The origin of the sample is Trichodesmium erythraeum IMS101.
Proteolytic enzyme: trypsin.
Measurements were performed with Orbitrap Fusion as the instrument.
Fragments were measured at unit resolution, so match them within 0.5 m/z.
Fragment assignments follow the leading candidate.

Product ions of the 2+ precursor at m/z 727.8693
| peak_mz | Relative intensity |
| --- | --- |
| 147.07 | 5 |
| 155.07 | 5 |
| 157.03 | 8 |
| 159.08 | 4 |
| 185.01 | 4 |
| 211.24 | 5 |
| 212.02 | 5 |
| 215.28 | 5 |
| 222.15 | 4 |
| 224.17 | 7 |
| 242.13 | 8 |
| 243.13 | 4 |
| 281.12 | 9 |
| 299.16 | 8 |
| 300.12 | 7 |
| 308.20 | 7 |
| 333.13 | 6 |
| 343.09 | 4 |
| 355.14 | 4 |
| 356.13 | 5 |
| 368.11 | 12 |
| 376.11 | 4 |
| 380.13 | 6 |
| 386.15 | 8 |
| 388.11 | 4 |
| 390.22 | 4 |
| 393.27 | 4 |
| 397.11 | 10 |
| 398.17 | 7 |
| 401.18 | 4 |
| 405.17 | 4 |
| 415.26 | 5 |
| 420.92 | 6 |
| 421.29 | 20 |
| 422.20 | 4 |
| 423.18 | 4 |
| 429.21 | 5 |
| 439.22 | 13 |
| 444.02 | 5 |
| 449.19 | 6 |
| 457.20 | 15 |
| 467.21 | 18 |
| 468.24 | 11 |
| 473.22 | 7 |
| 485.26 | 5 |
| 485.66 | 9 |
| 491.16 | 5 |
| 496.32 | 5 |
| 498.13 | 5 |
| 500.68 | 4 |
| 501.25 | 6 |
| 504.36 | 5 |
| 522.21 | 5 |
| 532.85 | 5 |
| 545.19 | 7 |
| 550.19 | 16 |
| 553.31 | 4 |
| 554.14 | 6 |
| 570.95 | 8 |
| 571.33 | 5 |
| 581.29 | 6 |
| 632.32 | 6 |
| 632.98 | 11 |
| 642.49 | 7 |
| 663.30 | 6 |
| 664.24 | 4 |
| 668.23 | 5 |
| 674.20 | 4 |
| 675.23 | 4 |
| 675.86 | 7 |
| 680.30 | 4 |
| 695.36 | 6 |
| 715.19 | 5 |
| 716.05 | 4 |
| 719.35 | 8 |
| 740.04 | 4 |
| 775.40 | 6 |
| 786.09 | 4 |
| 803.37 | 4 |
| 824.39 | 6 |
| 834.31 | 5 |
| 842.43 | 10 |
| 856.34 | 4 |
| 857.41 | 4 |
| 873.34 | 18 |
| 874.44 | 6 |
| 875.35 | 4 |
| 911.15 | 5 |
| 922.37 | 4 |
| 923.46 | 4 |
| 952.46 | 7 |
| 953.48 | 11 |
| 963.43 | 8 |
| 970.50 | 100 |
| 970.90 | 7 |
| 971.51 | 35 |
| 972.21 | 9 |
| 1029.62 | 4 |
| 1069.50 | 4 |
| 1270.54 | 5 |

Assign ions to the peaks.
{"y1 +K": 147.07, "y3 +NE": 390.22, "y4 +C(+57.02)": 550.19, "y5 +I": 663.30, "y7 +PI": 873.34, "y8 +P": 970.50, "y8++": 485.66, "y9 +V": 1069.50, "b2 +SP": 185.01, "b3 +G": 242.13, "b4 +G": 299.16, "b5 +S": 386.15, "b6 +V": 485.26, "y8-H2O": 952.46, "y8-NH3": 953.48, "b3-H2O": 224.17, "b4-H2O": 281.12, "b5-H2O": 368.11, "b6-H2O": 467.21, "a2": 157.03, "a6": 457.20, "y7 M+1": 874.44}

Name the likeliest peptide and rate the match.
SPGGSVPPIIC(+57.02)NEK - confident